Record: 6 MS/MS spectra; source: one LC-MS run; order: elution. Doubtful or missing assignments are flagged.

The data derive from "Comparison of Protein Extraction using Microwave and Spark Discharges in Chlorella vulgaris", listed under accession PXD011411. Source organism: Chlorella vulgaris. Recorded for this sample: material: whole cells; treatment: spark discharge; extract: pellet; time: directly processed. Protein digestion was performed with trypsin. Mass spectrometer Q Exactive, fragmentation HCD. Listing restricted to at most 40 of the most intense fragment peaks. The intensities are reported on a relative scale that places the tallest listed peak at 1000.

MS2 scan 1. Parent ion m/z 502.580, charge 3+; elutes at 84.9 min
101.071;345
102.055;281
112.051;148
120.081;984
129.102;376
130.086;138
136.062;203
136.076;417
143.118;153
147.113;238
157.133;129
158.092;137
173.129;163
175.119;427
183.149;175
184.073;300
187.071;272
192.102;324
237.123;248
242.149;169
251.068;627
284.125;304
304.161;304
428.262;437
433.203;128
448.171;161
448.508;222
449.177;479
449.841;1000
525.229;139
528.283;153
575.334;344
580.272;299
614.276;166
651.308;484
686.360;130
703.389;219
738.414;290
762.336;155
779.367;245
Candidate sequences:
* PADTASALQAFEER	confident, 99%
Explained intensity: 37% | Cleavages seen: 8 of 13 | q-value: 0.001 | Taxon: Chlorella vulgaris
Fragment annotation: Imm-Q at 101.071, Imm-E at 102.055, Imm-F at 120.081, y1-17 at 158.092, y1 at 175.119, b3 at 284.125, y2 at 304.161, y3 at 433.203, b6-18 at 525.229, y4 at 580.272, b7 at 614.276, y5 at 651.308, y6-17 at 762.336, y6 at 779.367

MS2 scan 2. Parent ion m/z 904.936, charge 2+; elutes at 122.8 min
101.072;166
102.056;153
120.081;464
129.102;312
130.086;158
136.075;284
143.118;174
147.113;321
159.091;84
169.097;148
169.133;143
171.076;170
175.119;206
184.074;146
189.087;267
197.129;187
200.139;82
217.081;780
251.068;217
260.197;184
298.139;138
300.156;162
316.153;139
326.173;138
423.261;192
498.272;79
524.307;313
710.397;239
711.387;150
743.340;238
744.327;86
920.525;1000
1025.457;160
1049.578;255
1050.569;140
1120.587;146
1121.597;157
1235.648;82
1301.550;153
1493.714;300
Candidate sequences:
* TDVNGSN(deam)AEPLWTYLK	possible, 55%
* TDVN(deam)GSNAEPLWTYLK	possible, 40%
The fragments leave the site open.
Taxon: Chlorella vulgaris
Fragment annotation (best match): Imm-E at 102.056, y1-18 at 129.102, y1-17 at 130.086, Imm-Y at 136.075, y1 at 147.113, Imm-W at 159.091, a2 at 189.087, b2 at 217.081, y2 at 260.197, b3-18 at 298.139, b3 at 316.153, y3 at 423.261, int. PLWT at 498.272, y4 at 524.307, y5 at 710.397, y7 at 920.525, y8 at 1049.578, y9 at 1120.587, y9 isotope at 1121.597, y10 at 1235.648, y13 at 1493.714

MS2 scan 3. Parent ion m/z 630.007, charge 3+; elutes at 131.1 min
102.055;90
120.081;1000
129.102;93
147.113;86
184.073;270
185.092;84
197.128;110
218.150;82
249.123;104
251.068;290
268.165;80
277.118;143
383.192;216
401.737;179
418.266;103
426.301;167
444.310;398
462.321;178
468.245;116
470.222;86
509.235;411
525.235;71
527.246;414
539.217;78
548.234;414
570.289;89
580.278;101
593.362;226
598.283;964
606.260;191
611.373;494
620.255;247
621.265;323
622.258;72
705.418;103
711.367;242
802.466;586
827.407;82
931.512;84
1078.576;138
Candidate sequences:
* (+26)-LGADSGALVFEPSSLTVAK	probable, 90%
Explained intensity: 61% | Cleavages seen: 14 of 18 | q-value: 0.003 | Taxon: Chlorella vulgaris
Fragment annotation: Imm-E at 102.055, Imm-F at 120.081, y1-18 at 129.102, y1 at 147.113, int. PS at 185.092, b2 at 197.128, y2 at 218.150, int. FE-28 at 249.123, b3 at 268.165, int. FE at 277.118, b4 at 383.192, y8^2+ at 401.737, y4 at 418.266, b5 at 470.222, b6-18 at 509.235, b6 at 527.246, a7 at 570.289, b7-18 at 580.278, b7 at 598.283, y7 at 705.418, b8 at 711.367, y8 at 802.466, y9 at 931.512, y10 at 1078.576

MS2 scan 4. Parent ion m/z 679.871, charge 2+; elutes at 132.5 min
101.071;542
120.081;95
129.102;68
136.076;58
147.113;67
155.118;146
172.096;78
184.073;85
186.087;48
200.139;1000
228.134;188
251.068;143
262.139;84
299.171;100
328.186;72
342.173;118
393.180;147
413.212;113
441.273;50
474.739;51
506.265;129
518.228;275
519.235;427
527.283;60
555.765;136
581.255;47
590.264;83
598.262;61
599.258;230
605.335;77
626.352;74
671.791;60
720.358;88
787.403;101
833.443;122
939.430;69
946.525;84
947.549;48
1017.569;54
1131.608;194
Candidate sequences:
* (cam)-AVNALLDVIMDK	likely, 65%
* other	unlikely, 35%
Fragment annotation: a1 at 101.071, y1-18 at 129.102, y1 at 147.113, int. NA at 186.087, a2 at 200.139, b2 at 228.134, y2 at 262.139, int. NAL at 299.171, int. LDV at 328.186, b3 at 342.173, y3 at 393.180, b4 at 413.212, int. LLDV at 441.273, y4 at 506.265, y5 at 605.335, y6 at 720.358, y7 at 833.443, y8 at 946.525, y9 at 1017.569, y10 at 1131.608

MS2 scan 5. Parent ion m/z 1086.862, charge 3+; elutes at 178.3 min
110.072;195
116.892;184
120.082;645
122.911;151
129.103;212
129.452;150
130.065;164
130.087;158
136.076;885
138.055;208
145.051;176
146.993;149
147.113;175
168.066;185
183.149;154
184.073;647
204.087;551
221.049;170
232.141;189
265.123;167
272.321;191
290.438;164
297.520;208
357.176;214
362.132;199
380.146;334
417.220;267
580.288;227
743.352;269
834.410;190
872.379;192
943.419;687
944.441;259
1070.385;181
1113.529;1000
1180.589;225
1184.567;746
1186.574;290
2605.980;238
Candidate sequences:
* DYTYTEPTIVYNSAITGALAGLAEYYGQGR with an M+1 precursor	probable, 90%
Explained intensity: 43% | Cleavages seen: 9 of 29 | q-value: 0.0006 | Taxon: Chlorella vulgaris
Fragment annotation: Imm-Y at 136.076, y2 at 232.141, b3-18 at 362.132, b3 at 380.146, y4 at 417.220, y5 at 580.288, y6 at 743.352, y7 at 872.379, y8 at 943.419, y10 at 1113.529, y11 at 1184.567

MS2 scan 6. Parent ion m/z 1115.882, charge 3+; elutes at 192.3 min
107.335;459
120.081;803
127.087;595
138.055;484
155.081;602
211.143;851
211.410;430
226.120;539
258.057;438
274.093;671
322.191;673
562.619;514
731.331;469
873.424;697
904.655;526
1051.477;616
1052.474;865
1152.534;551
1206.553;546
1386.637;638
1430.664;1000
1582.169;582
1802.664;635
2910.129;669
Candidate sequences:
* GPAPLSLALAHC(cam)DIVDDLVSFTPWTETDFR with an M+2 precursor	possible, 60%
* other	possible, 40%
Fragment annotation: Imm-F at 120.081, a2 at 127.087, b2 at 155.081, b3 at 226.120, y2 at 322.191, b17^2+ at 873.424, y8 at 1051.477, y8 isotope at 1052.474, y9 at 1152.534, y11 at 1386.637